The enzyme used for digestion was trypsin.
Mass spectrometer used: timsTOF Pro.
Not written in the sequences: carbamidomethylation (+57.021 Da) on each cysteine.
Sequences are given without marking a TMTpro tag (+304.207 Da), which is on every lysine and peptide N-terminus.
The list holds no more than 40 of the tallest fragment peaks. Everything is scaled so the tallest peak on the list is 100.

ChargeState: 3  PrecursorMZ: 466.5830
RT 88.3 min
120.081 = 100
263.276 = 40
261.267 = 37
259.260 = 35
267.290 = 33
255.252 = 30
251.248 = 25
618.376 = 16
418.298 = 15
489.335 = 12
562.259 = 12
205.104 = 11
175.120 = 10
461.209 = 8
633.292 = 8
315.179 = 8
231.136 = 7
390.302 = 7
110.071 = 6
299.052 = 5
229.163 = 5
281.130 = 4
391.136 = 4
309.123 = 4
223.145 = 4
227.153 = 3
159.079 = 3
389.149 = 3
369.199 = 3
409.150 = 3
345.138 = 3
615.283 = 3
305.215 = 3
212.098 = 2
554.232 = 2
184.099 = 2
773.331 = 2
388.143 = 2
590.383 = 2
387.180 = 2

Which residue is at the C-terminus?
Arginine, i.e. R.

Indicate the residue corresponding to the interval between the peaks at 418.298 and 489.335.
The residue mass of alanine (A) is 71.037, which matches the gap of 71.037.

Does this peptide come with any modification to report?
No reportable modification.

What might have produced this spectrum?
LAEFATGNDR (0.99)

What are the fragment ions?
* 120.08 = imm F
* 175.12 = y_1
* 305.22 = whole tag
* 388.14 = TGND internal
* 390.30 = a_1
* 418.30 = b_1
* 461.21 = y_4
* 489.34 = b_2
* 562.26 = y_5
* 590.38 = a_3
* 615.28 = y_6-18
* 618.38 = b_3
* 633.29 = y_6

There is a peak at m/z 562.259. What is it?
m/z 562.259 is due to y_5, that is, the last 5 residues (TGNDR), charge 1+.